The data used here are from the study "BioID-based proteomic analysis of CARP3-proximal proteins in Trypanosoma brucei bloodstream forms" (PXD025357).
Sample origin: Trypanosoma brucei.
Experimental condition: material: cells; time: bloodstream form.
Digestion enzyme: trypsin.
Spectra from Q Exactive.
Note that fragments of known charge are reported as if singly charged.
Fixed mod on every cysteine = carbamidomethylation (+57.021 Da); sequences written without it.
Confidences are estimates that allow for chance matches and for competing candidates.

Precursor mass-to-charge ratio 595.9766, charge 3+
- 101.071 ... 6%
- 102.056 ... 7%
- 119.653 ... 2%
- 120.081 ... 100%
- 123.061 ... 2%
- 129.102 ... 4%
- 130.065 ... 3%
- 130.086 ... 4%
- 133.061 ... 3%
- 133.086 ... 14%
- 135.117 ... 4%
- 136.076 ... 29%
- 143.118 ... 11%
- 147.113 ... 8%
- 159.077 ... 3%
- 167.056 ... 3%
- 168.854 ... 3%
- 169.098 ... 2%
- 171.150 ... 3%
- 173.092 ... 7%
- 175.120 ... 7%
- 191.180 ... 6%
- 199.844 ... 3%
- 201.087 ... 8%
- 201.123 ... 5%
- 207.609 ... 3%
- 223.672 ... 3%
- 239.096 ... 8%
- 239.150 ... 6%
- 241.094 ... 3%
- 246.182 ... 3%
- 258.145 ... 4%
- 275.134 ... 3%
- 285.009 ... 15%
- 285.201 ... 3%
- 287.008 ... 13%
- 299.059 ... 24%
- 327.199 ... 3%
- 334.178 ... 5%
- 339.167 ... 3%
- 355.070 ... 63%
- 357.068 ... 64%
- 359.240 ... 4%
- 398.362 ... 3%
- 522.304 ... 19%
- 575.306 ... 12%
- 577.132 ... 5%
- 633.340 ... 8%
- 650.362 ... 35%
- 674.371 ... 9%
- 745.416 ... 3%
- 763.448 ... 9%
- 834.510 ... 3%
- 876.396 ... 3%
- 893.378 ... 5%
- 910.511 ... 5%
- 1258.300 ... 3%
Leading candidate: LGYVEADQFLQYALR
ID confidence: 99%
Close rivals: n/a
Modifications: none
Matched intensity: 41%
Backbone bonds with an ion: 7 of 14
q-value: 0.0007
Source protein: 26S proteasome regulatory subunit RPN3 (Tb11.18.0013, Q386U6)
Location: 98-112
Protein's organism: Trypanosoma brucei
Fragment assignments: 101.071 (imm Q); 102.056 (imm E); 120.081 (imm F); 136.076 (imm Y); 143.118 (a2); 175.120 (y1); 334.178 (b3); 359.240 (y3); 522.304 (y4); 633.340 (y5-NH3); 650.362 (y5); 763.448 (y6); 876.396 (b8); 910.511 (y7)